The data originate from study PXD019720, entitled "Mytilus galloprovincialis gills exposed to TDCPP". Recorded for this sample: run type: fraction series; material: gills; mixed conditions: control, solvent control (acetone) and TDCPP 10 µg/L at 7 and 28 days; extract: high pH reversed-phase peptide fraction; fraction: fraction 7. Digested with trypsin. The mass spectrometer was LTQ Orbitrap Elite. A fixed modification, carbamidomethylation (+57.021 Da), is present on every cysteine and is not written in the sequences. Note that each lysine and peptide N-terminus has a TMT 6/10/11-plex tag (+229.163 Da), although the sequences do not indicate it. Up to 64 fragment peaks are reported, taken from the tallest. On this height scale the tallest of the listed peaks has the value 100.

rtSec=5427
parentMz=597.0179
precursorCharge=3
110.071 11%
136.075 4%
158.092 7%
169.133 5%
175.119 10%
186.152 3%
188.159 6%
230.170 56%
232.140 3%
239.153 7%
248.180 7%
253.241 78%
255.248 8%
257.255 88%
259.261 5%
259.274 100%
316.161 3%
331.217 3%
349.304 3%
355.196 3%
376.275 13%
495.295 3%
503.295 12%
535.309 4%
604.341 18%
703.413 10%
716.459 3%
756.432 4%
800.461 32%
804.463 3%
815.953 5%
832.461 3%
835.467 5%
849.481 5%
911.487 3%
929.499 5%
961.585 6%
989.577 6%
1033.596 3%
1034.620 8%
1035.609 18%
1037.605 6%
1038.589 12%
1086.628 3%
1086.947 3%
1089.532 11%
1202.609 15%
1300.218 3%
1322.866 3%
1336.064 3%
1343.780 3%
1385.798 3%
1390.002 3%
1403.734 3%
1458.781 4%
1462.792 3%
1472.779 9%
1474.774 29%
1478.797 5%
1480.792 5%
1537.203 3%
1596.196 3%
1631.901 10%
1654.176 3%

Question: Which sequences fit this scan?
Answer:
* KLCEPVTGITGR (secure)

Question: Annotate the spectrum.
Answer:
  230.170 cleaved tag
  800.461 y8
  604.341 y6
  1202.609 y11
  503.295 y5
  1089.532 y10
  175.119 y1
  703.413 y7
  158.092 y1-NH3
  989.577 b4
  961.585 a4
  929.499 y9
  535.309 b5-NH3 2+
  316.161 y3-NH3
  495.295 b4 2+
  911.487 y9-H2O
  1086.628 b5
  1343.780 b8
  355.196 internal PVTG
  232.140 y2

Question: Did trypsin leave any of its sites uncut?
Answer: Yes, 1: after K1.

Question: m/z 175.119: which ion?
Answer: The peak at m/z 175.119 is assigned to y1, which represents the last residue (R), charge 1+.

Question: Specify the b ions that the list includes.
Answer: b4, b5 and b8.